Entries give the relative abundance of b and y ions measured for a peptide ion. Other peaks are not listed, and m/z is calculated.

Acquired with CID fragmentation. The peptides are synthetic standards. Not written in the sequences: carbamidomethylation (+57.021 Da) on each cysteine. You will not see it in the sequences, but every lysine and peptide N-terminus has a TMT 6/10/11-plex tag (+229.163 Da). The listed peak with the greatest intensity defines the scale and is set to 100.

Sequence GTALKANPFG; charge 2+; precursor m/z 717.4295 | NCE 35
• ion at 287.192, 1.0 "b1"
• ion at 320.160, 4.0 "y3"
• ion at 388.239, 3.0 "b2"
• ion at 431.753, 1.0 "y6^2"
• ion at 459.276, 4.0 "b3"
• ion at 465.313, 14.0 "b5^2"
• ion at 500.831, 13.0 "b6^2"
• ion at 505.241, 1.0 "y5"
• ion at 557.853, 100.0 "b7^2"
• ion at 572.361, 5.0 "b4"
• ion at 606.379, 12.0 "b8^2"
• ion at 679.913, 35.0 "b9^2"
• ion at 862.498, 4.0 "y6"
• ion at 929.618, 5.0 "b5"
• ion at 975.582, 2.0 "y7"
• ion at 1000.656, 4.0 "b6"
• ion at 1046.620, 3.0 "y8"
• ion at 1114.698, 11.0 "b7"
• ion at 1147.667, 1.0 "y9"

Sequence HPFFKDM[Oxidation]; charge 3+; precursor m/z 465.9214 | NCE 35
• ion at 166.053, 2.0 "y1"
• ion at 232.645, 1.0 "b2^2"
• ion at 281.080, 6.0 "y2"
• ion at 306.179, 14.0 "b3^2"
• ion at 367.229, 66.0 "b1"
• ion at 379.713, 8.0 "b4^2"
• ion at 393.207, 6.0 "y4^2"
• ion at 515.267, 100.0 "y6^2"
• ion at 558.342, 18.0 "b5^2"
• ion at 611.350, 7.0 "b3"
• ion at 615.855, 26.0 "b6^2"
• ion at 638.338, 10.0 "y3"
• ion at 785.406, 16.0 "y4"

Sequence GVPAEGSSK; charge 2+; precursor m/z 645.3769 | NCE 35
• ion at 287.192, 26.0 "b1"
• ion at 376.276, 8.0 "y1"
• ion at 386.260, 43.0 "b2"
• ion at 452.750, 2.0 "y7^2"
• ion at 463.308, 4.0 "y2"
• ion at 502.285, 1.0 "y8^2"
• ion at 550.340, 2.0 "y3"
• ion at 554.350, 4.0 "b4"
• ion at 607.361, 19.0 "y4"
• ion at 683.393, 12.0 "b5"
• ion at 736.404, 6.0 "y5"
• ion at 807.441, 3.0 "y6"
• ion at 827.446, 2.0 "b7"
• ion at 904.494, 100.0 "y7"
• ion at 914.478, 5.0 "b8"
• ion at 1003.562, 4.0 "y8"

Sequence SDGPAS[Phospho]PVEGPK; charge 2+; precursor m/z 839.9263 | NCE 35
• ion at 317.202, 4.0 "b1"
• ion at 376.276, 12.0 "y1"
• ion at 432.229, 75.0 "b2"
• ion at 473.328, 15.0 "y2"
• ion at 489.251, 7.0 "b3"
• ion at 530.350, 46.0 "y3"
• ion at 586.303, 3.0 "b4"
• ion at 624.315, 2.0 "y10^2"
• ion at 657.341, 9.0 "b5"
• ion at 659.393, 13.0 "y4"
• ion at 681.829, 3.0 "y11^2"
• ion at 758.461, 13.0 "y5"
• ion at 824.339, 3.0 "b6"
• ion at 855.514, 100.0 "y6"
• ion at 1020.460, 5.0 "b8"
• ion at 1022.512, 8.0 "y7"
• ion at 1093.549, 4.0 "y8"
• ion at 1149.503, 52.0 "b9"
• ion at 1190.602, 3.0 "y9"
• ion at 1206.524, 6.0 "b10"
• ion at 1247.623, 38.0 "y10"
• ion at 1303.577, 4.0 "b11"
• ion at 1362.650, 2.0 "y11"

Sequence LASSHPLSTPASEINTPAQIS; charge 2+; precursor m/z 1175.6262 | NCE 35
• ion at 343.254, 1.3 "b1"
• ion at 414.291, 3.9 "b2"
• ion at 501.323, 3.9 "b3"
• ion at 515.282, 13.0 "y5"
• ion at 588.355, 6.5 "b4"
• ion at 610.845, 2.6 "b10^2"
• ion at 616.330, 6.5 "y6"
• ion at 646.364, 2.6 "b11^2"
• ion at 689.880, 6.5 "b12^2"
• ion at 725.414, 24.7 "b5"
• ion at 730.373, 5.2 "y7"
• ion at 754.401, 9.1 "b13^2"
• ion at 810.943, 13.0 "b14^2"
• ion at 822.467, 2.6 "b6"
• ion at 843.457, 5.2 "y8"
• ion at 867.965, 11.7 "b15^2"
• ion at 881.952, 2.6 "y17^2"
• ion at 918.489, 35.1 "b16^2"
• ion at 925.468, 15.6 "y18^2"
• ion at 935.551, 15.6 "b7"
• ion at 967.015, 5.2 "b17^2"
• ion at 968.984, 2.6 "y19^2"
• ion at 972.500, 2.6 "y9"
• ion at 1002.534, 15.6 "b18^2"
• ion at 1004.503, 23.4 "y20^2"
• ion at 1022.583, 10.4 "b8"
• ion at 1059.532, 14.3 "y10"
• ion at 1066.563, 46.8 "b19^2"
• ion at 1123.105, 100.0 "b20^2"
• ion at 1123.631, 63.6 "b9"
• ion at 1130.569, 9.1 "y11"
• ion at 1220.684, 1.3 "b10"
• ion at 1227.622, 9.1 "y12"
• ion at 1291.721, 13.0 "b11"
• ion at 1328.669, 3.9 "y13"
• ion at 1378.753, 3.9 "b12"
• ion at 1415.701, 2.6 "y14"
• ion at 1507.795, 13.0 "b13"
• ion at 1620.879, 19.5 "b14"
• ion at 1625.838, 11.7 "y16"
• ion at 1734.922, 10.4 "b15"
• ion at 1835.970, 18.2 "b16"

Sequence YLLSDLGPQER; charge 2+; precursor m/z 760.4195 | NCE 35
• ion at 304.162, 1.0 "y2"
• ion at 393.234, 15.0 "b1"
• ion at 506.318, 17.0 "b2"
• ion at 507.764, 3.0 "y9^2"
• ion at 529.273, 4.0 "y4"
• ion at 586.294, 8.0 "y5"
• ion at 619.402, 14.0 "b3"
• ion at 699.378, 100.0 "y6"
• ion at 706.434, 7.0 "b4"
• ion at 814.405, 4.0 "y7"
• ion at 821.461, 89.0 "b5"
• ion at 901.437, 14.0 "y8"
• ion at 934.545, 11.0 "b6"
• ion at 991.566, 13.0 "b7"
• ion at 1014.521, 14.0 "y9"
• ion at 1127.605, 13.0 "y10"
• ion at 1216.677, 2.0 "b9"
• ion at 1345.720, 4.0 "b10"

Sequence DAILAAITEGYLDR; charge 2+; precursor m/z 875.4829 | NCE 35
• ion at 345.197, 51.0 "b1"
• ion at 403.230, 2.0 "y3"
• ion at 416.234, 63.0 "b2"
• ion at 483.748, 2.0 "y8^2"
• ion at 529.318, 90.0 "b3"
• ion at 566.293, 3.0 "y4"
• ion at 623.315, 76.0 "y5"
• ion at 642.402, 76.0 "b4"
• ion at 713.440, 82.0 "b5"
• ion at 752.357, 12.0 "y6"
• ion at 784.477, 93.0 "b6"
• ion at 853.405, 52.0 "y7"
• ion at 897.561, 48.0 "b7"
• ion at 966.489, 45.0 "y8"
• ion at 998.608, 14.0 "b8"
• ion at 1037.526, 71.0 "y9"
• ion at 1108.563, 100.0 "y10"
• ion at 1127.651, 17.0 "b9"
• ion at 1184.672, 10.0 "b10"
• ion at 1221.647, 96.0 "y11"
• ion at 1334.731, 29.0 "y12"
• ion at 1347.736, 8.0 "b11"
• ion at 1405.769, 36.0 "y13"
• ion at 1460.820, 5.0 "b12"
• ion at 1575.847, 29.0 "b13"

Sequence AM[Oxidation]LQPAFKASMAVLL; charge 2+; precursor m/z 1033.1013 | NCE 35
• ion at 301.207, 2.7 "b1"
• ion at 448.243, 4.1 "b2"
• ion at 561.327, 4.1 "b3"
• ion at 604.867, 2.7 "y9^2"
• ion at 681.404, 8.1 "b8^2"
• ion at 689.385, 14.9 "b4"
• ion at 704.401, 2.7 "y7"
• ion at 716.923, 6.8 "b9^2"
• ion at 752.942, 1.4 "y12^2"
• ion at 760.439, 16.2 "b10^2"
• ion at 786.438, 4.1 "b5"
• ion at 809.484, 1.4 "y13^2"
• ion at 825.959, 31.1 "b11^2"
• ion at 857.475, 2.7 "b6"
• ion at 861.478, 78.4 "b12^2"
• ion at 883.001, 4.1 "y14^2"
• ion at 911.012, 97.3 "b13^2"
• ion at 967.554, 100.0 "b14^2"
• ion at 1004.544, 23.0 "b7"
• ion at 1061.659, 4.1 "y8"
• ion at 1208.727, 2.7 "y9"
• ion at 1279.765, 1.4 "y10"
• ion at 1361.802, 2.7 "b8"
• ion at 1376.817, 32.4 "y11"
• ion at 1432.839, 1.4 "b9"
• ion at 1504.876, 4.1 "y12"
• ion at 1617.960, 2.7 "y13"
• ion at 1721.948, 4.1 "b12"

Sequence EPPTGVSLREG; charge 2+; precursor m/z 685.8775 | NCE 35
• ion at 359.213, 44.0 "b1"
• ion at 361.183, 1.0 "y3"
• ion at 456.266, 2.0 "b2"
• ion at 458.248, 4.0 "y9^2"
• ion at 474.267, 1.0 "y4"
• ion at 506.775, 33.0 "y10^2"
• ion at 561.299, 4.0 "y5"
• ion at 583.840, 16.0 "b9^2"
• ion at 648.361, 9.0 "b10^2"
• ion at 654.366, 3.0 "b4"
• ion at 711.387, 4.0 "b5"
• ion at 717.389, 4.0 "y7"
• ion at 810.456, 8.0 "b6"
• ion at 818.437, 4.0 "y8"
• ion at 897.488, 4.0 "b7"
• ion at 915.489, 9.0 "y9"
• ion at 1010.572, 3.0 "b8"
• ion at 1012.542, 100.0 "y10"

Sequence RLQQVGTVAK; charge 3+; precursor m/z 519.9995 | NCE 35
• ion at 193.639, 5.9 "b1^2"
• ion at 250.181, 3.5 "b2^2"
• ion at 273.694, 3.5 "y3^2"
• ion at 314.211, 10.6 "b3^2"
• ion at 324.218, 2.4 "y4^2"
• ion at 352.729, 2.4 "y5^2"
• ion at 376.276, 80.0 "y1"
• ion at 378.240, 45.9 "b4^2"
• ion at 386.271, 10.6 "b1"
• ion at 402.263, 8.2 "y6^2"
• ion at 427.774, 24.7 "b5^2"
• ion at 447.313, 100.0 "y2"
• ion at 456.285, 45.9 "b6^2"
• ion at 466.292, 4.7 "y7^2"
• ion at 499.355, 71.8 "b2"
• ion at 506.809, 60.0 "b7^2"
• ion at 530.322, 3.5 "y8^2"
• ion at 546.381, 37.6 "y3"
• ion at 556.343, 28.2 "b8^2"
• ion at 586.864, 7.1 "y9^2"
• ion at 591.861, 20.0 "b9^2"
• ion at 627.414, 9.4 "b3"
• ion at 647.429, 28.2 "y4"
• ion at 704.450, 44.7 "y5"
• ion at 755.473, 9.4 "b4"
• ion at 803.519, 7.1 "y6"
• ion at 854.541, 5.9 "b5"
• ion at 911.562, 7.1 "b6"
• ion at 1012.610, 2.4 "b7"
• ion at 1059.636, 1.2 "y8"

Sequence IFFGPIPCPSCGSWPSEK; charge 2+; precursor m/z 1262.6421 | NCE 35
• ion at 376.276, 4.0 "y1"
• ion at 490.323, 16.0 "b2"
• ion at 505.318, 2.0 "y2"
• ion at 592.350, 1.0 "y3"
• ion at 637.391, 23.0 "b3"
• ion at 682.329, 3.0 "y10^2"
• ion at 689.403, 50.0 "y4"
• ion at 694.413, 27.0 "b4"
• ion at 762.345, 1.0 "y11^2"
• ion at 791.465, 9.0 "b5"
• ion at 810.871, 11.0 "y12^2"
• ion at 875.482, 15.0 "y5"
• ion at 904.549, 67.0 "b6"
• ion at 915.939, 2.0 "y14^2"
• ion at 944.450, 5.0 "y15^2"
• ion at 962.514, 6.0 "y6"
• ion at 1001.602, 2.0 "b7"
• ion at 1017.984, 2.0 "y16^2"
• ion at 1019.536, 10.0 "y7"
• ion at 1091.519, 6.0 "y17^2"
• ion at 1161.633, 20.0 "b8"
• ion at 1179.567, 5.0 "y8"
• ion at 1345.718, 6.0 "b10"
• ion at 1363.651, 42.0 "y10"
• ion at 1505.748, 4.0 "b11"
• ion at 1523.682, 4.0 "y11"
• ion at 1562.770, 2.0 "b12"
• ion at 1620.735, 100.0 "y12"
• ion at 1649.802, 8.0 "b13"
• ion at 1733.819, 2.0 "y13"
• ion at 1830.872, 8.0 "y14"
• ion at 1835.881, 13.0 "b14"
• ion at 1887.893, 15.0 "y15"

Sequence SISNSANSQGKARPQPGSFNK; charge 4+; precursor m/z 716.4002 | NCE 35
• ion at 317.202, 3.5 "b1"
• ion at 376.276, 2.4 "y1"
• ion at 430.286, 4.7 "b2"
• ion at 439.750, 4.7 "y6^2"
• ion at 490.319, 3.5 "y2"
• ion at 517.318, 2.4 "b3"
• ion at 582.346, 4.7 "y12^3"
• ion at 587.332, 10.6 "b13^3"
• ion at 619.683, 2.4 "b14^3"
• ion at 625.032, 5.9 "y13^3"
• ion at 630.357, 2.4 "y9^2"
• ion at 631.361, 7.1 "b4"
• ion at 637.387, 3.5 "y3"
• ion at 654.042, 11.8 "y14^3"
• ion at 662.369, 7.1 "b15^3"
• ion at 665.875, 3.5 "y10^2"
• ion at 692.057, 5.9 "y15^3"
• ion at 694.720, 3.5 "b16^3"
• ion at 718.393, 1.2 "b5"
• ion at 724.419, 2.4 "y4"
• ion at 742.738, 1.2 "b18^3"
• ion at 744.747, 1.2 "y17^3"
• ion at 766.925, 3.5 "b11^2"
• ion at 781.441, 2.4 "y5"
• ion at 782.761, 4.7 "y18^3"
• ion at 789.430, 5.9 "b6"
• ion at 791.761, 2.4 "b19^3"
• ion at 802.444, 3.5 "b12^2"
• ion at 811.771, 9.4 "y19^3"
• ion at 829.775, 5.9 "b20^3"
• ion at 844.504, 2.4 "y11^2"
• ion at 849.466, 5.9 "y20^3"
• ion at 873.015, 18.8 "y12^2"
• ion at 878.493, 32.9 "y6"
• ion at 880.494, 4.7 "b13^2"
• ion at 903.473, 100.0 "b7"
• ion at 929.021, 3.5 "b14^2"
• ion at 937.044, 5.9 "y13^2"
• ion at 980.560, 7.1 "y14^2"
• ion at 990.505, 1.2 "b8"
• ion at 993.050, 1.2 "b15^2"
• ion at 1037.582, 5.9 "y15^2"
• ion at 1103.605, 4.7 "y8"
• ion at 1273.696, 1.2 "y20^2"